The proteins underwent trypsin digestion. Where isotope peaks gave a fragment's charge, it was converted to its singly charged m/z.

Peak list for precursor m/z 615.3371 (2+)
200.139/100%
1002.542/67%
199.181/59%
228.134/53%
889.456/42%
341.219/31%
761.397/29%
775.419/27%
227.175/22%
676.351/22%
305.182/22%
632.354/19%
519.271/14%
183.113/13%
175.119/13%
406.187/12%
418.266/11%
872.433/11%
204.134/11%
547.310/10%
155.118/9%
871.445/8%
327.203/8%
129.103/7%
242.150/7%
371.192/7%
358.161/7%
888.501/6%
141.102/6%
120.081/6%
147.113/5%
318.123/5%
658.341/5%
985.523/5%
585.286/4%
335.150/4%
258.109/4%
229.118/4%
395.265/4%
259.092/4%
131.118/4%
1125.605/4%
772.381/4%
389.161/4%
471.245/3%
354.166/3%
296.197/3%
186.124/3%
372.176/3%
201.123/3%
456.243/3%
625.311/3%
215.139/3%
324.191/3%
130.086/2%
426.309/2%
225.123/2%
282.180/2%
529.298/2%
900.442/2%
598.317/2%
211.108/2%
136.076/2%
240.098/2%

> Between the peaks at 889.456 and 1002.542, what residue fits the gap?
The spacing comes out at 113.086. That corresponds to leucine or isoleucine (L/I), residue mass 113.084.

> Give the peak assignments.
175.119 is y1; 335.150 is y2; 406.187 is y3; 519.271 is y4; 632.354 is y5; 761.397 is y6; 889.456 is y7; 1002.542 is y8; 228.134 is b2; 341.219 is b3; 598.317 is b5; 318.123 is y2-NH3; 389.161 is y3-NH3; 871.445 is y7-H2O; 872.433 is y7-NH3; 211.108 is b2-NH3; 324.191 is b3-NH3; 200.139 is a2; 199.181 is int II-CO; 227.175 is int II; 240.098 is int QE-H2O; 242.150 is int IQ; 258.109 is int QE; 371.192 is int IQE

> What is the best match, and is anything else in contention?
NIIQEILAC(+57.02)R - 0.99

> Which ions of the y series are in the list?
y1, y2, y3, y4, y5, y6, y7 and y8.

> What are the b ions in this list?
b2, b3 and b5.

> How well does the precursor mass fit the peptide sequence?
The theoretical value, m/z 615.3372, yields a relative error of -0.1 ppm.

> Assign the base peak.
The signal at m/z 200.139 corresponds to a2, namely the first 2 residues (NI), charge 1+, minus CO.